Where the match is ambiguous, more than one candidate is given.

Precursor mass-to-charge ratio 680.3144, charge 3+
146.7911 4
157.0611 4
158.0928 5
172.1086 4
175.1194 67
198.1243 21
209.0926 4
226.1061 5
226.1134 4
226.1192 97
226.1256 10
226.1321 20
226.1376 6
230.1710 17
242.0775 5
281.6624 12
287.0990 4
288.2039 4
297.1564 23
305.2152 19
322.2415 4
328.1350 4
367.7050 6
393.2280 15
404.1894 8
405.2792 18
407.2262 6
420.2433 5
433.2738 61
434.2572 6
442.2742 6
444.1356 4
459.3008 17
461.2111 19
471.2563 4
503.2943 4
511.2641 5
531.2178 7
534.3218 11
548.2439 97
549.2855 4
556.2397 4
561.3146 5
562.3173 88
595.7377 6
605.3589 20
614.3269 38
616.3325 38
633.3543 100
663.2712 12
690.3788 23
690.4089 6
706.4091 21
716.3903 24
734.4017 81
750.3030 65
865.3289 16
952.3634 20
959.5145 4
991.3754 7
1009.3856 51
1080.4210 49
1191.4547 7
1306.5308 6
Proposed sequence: (tmtpro)-QEATPQAGSDSDSGGGDR [99%]
Modified residues: a TMTpro tag on the N-terminus; Elemental formula: C73[13C]7H128N24[15N]2O36; Monoisotopic mass: 2037.9160 Da; Error: +2.6 ppm; Intensity explained: 80%; Cleavages seen: 14 of 17; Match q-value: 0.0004; Neutral mass: 2037.921 Da; Order not shown by the fragments: P5-Q6, G15-D17
Annotated peaks:
146.7911 4 none
157.0611 4 none
158.0928 5 y1-NH3
172.1086 4 none
175.1194 67 y1
198.1243 21 int(PQ-CO)
209.0926 4 none
226.1061 5 none
226.1134 4 none
226.1192 97 int(PQ)
226.1256 10 none
226.1321 20 none
226.1376 6 none
230.1710 17 none
242.0775 5 none
281.6624 12 none
287.0990 4 int(GGGD)
288.2039 4 none
297.1564 23 int(PQA)
305.2152 19 intact tag
322.2415 4 none
328.1350 4 none
367.7050 6 none
393.2280 15 none
404.1894 8 y4
405.2792 18 a1
407.2262 6 none
420.2433 5 none
433.2738 61 b1
434.2572 6 none
442.2742 6 none
444.1356 4 none
459.3008 17 none
461.2111 19 y5
471.2563 4 none
503.2943 4 none
511.2641 5 none
531.2178 7 y6-NH3
534.3218 11 a2
548.2439 97 y6
549.2855 4 none
556.2397 4 int(PQAGSD)
561.3146 5 none
562.3173 88 b2
595.7377 6 y13-H2O^2+
605.3589 20 a3
614.3269 38 none
616.3325 38 b3-NH3
633.3543 100 b3
663.2712 12 y7
690.3788 23 none
690.4089 6 none
706.4091 21 a4
716.3903 24 b4-H2O
734.4017 81 b4
750.3030 65 y8
865.3289 16 y9
952.3634 20 y10
959.5145 4 b6
991.3754 7 y11-H2O
1009.3856 51 y11
1080.4210 49 y12
1191.4547 7 y13-NH3
1306.5308 6 none

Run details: Taxonomy: Rattus norvegicus. Recorded for this sample: material: whole brain. Peptides were produced with trypsin as the protease. The fragmentation method was HCD, and the measurements were made on Orbitrap Fusion.